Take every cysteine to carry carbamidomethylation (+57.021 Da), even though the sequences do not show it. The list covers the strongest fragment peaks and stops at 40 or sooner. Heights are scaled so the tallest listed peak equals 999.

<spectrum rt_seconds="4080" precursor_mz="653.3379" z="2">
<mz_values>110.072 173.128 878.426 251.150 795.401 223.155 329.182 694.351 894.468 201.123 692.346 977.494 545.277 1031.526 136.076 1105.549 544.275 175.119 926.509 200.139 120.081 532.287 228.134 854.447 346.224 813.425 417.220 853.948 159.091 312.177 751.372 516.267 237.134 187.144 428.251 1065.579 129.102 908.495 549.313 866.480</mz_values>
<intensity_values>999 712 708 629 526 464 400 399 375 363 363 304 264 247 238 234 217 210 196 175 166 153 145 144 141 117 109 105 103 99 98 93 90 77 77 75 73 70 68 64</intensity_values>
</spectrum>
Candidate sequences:
- TVQVWFQNQR, secure, 99%
Molecular formula: C59H88N18O16
Precursor mass error: -1.0 ppm
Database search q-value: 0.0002
Protein's organism: Phaffia rhodozyma
Order not fixed by the main ion series: T1-V2, N8-Q9
Explained peaks: [(173.128, "a2"), (878.426, "y6"), (329.182, "b3"), (201.123, "b2"), (692.346, "y5"), (977.494, "y7"), (545.277, "y4"), (1105.549, "y8"), (175.119, "y1"), (120.081, "imm(F)"), (417.220, "y3"), (159.091, "imm(W)"), (428.251, "b4")]
Another precursor seems to contribute: HLLGQYTLHVTPYSTAR, charge 3, m/z 653.02; its peaks: b2 251.150, b5 549.313, y6 694.351, y7 795.401, b7 813.425, y8 894.468, b8 926.509, y9 1031.526

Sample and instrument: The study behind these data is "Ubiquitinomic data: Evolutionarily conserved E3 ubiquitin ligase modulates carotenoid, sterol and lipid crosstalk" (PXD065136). The sample derives from Phaffia rhodozyma. Experimental condition: strain: CBS 6938; genotype: wild type; material: cells; time: 12 h culture; extract: K-ε-GG ubiquitin remnant peptide enrichment. Digestion protease: trypsin. Setup: Q Exactive HF-X, HCD.